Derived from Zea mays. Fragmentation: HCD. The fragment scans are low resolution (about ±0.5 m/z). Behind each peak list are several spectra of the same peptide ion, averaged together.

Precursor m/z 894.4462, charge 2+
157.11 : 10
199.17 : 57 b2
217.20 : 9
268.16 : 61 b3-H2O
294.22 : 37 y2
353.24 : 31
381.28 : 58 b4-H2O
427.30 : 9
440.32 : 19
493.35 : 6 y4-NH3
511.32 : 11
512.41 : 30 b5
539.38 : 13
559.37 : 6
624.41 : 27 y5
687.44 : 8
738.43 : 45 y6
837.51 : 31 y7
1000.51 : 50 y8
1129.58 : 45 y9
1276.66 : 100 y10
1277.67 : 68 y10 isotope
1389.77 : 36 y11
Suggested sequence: TPSLIFEYVNNTDFK
Confidence: high
Mods: none; Elemental formula: C83H122N18O26; Intensity explained: 85%; From protein: Casein kinase II subunit alpha (ACK2, P28523); Residues: 103-117; Species: Zea mays